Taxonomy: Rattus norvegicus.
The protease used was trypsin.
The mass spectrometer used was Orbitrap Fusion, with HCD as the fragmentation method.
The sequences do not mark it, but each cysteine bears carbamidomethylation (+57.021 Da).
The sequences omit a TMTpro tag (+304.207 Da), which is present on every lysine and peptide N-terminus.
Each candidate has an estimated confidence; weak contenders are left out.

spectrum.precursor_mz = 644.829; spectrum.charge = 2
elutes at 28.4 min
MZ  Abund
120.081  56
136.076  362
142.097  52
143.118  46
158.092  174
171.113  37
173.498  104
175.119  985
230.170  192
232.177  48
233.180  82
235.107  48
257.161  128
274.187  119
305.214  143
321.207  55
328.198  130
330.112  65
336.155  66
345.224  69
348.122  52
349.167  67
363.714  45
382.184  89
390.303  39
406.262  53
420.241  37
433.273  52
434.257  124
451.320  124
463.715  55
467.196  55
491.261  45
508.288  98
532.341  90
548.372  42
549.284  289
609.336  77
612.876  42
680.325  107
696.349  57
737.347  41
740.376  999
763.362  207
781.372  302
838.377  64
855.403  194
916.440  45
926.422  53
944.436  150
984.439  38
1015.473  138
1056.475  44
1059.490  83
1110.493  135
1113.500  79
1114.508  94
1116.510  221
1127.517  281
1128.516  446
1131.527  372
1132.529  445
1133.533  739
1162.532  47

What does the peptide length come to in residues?
8 residues long.

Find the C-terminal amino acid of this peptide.
R, that is, arginine.

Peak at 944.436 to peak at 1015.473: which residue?
The peaks are 71.037 apart, matching alanine (A) with residue mass 71.037.

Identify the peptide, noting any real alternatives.
EDMTYAVR
How sure: 0.99
Other candidates: n/a

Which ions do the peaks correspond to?
m/z 136.076: immonium Y
m/z 143.118: internal AV-CO
m/z 158.092: y1-NH3
m/z 171.113: internal AV
m/z 175.119: y1
m/z 235.107: internal YA
m/z 257.161: y2-NH3
m/z 274.187: y2
m/z 305.214: whole tag
m/z 328.198: y3-NH3
m/z 330.112: internal DMT-H2O
m/z 336.155: internal TYA
m/z 345.224: y3
m/z 348.122: internal DMT
m/z 406.262: a1
m/z 434.257: b1
m/z 467.196: internal MTYA
m/z 491.261: y4-NH3
m/z 508.288: y4
m/z 549.284: b2
m/z 609.336: y5
m/z 680.325: b3
m/z 740.376: y6
m/z 763.362: b4-H2O
m/z 781.372: b4
m/z 838.377: y7-NH3
m/z 855.403: y7
m/z 916.440: a5
m/z 926.422: b5-H2O
m/z 944.436: b5
m/z 1015.473: b6